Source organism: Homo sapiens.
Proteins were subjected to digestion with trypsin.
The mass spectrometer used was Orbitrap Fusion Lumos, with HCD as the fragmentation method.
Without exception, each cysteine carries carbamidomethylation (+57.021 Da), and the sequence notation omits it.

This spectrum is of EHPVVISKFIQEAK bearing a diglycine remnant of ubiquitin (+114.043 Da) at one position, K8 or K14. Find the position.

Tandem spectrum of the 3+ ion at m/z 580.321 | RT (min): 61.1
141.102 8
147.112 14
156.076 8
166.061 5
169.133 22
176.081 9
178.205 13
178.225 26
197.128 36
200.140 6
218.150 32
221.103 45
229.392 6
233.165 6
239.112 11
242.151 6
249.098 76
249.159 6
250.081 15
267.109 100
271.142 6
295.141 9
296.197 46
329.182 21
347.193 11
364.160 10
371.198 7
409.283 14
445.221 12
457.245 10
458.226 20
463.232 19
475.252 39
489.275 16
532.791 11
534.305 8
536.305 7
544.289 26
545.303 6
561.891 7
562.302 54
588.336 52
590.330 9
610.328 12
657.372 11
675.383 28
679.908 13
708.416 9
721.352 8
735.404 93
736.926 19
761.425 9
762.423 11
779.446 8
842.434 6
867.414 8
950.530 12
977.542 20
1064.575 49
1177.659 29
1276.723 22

The modification is on K8: EHPVVISK[+114.0429]FIQEAK. The fragment evidence, y4 at 475.252, y5 at 588.336 and y6 at 735.404, agrees with K8 but not with K14.

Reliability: firm, 99%
Marked peaks: 267.11 is b2; 735.40 is y6; 249.10 is b2-H2O; 562.30 is b5; 588.34 is y5; 1064.58 is y8; 296.20 is internal PVV; 475.25 is y4; 197.13 is internal PV; 218.15 is y2; 1177.66 is y9; 675.38 is b6; 544.29 is b5-H2O; 1276.72 is y10; 169.13 is internal PV-CO; 329.18 is y3-H2O; 458.23 is y4-NH3; 977.54 is y7; 463.23 is b4; 736.93 is y12^2+; 489.28 is y7^2+; 147.11 is y1; 409.28 is internal PVVI; 445.22 is b4-H2O; 657.37 is b6-H2O; 532.79 is y8^2+; 347.19 is y3; 239.11 is a2; 457.25 is y4-H2O; 364.16 is b3; 590.33 is internal ISK[+114.0429]F; 534.31 is a5; 242.15 is internal IQ; 200.14 is y2-H2O